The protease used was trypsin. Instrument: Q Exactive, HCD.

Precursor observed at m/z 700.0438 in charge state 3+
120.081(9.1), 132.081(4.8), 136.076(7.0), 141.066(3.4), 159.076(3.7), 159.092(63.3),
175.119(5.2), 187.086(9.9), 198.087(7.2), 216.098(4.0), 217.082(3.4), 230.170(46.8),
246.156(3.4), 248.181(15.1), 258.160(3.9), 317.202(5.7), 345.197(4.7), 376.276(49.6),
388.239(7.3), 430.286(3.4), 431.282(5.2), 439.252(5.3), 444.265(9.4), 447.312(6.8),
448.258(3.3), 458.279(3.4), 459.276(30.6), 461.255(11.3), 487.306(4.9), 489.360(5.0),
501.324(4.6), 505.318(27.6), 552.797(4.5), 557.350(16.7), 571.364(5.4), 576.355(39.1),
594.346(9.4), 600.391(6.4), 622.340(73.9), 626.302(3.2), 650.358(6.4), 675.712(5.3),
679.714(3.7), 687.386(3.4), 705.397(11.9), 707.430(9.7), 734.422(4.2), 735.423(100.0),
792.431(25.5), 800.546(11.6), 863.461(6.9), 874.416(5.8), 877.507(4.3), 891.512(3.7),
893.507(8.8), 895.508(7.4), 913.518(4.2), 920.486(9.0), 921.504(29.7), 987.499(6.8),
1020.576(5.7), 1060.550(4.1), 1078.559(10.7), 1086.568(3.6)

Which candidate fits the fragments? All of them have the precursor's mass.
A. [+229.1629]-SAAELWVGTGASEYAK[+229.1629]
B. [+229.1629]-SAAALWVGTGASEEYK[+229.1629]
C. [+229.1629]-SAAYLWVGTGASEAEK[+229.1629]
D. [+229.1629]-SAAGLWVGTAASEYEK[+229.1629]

C

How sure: 99%
Peak annotations: 136.08 is imm Y, 141.07 is GT-H2O internal, 159.08 is GT internal, 159.09 is imm W, 198.09 is GTG-H2O internal, 216.10 is GTG internal, 217.08 is SE internal, 230.17 is tag ion, 317.20 is b1, 376.28 is y1, 388.24 is b2, 431.28 is a3, 459.28 is b3, 487.31 is y2-H2O, 505.32 is y2, 576.36 is y3, 594.35 is a4, 622.34 is b4, 687.39 is y4-H2O, 705.40 is y4, 707.43 is a5, 735.42 is b5, 792.43 is y5, 863.46 is y6, 893.51 is a6, 920.49 is y7, 921.50 is b6, 1020.58 is b7, 1060.55 is y9-H2O, 1078.56 is y9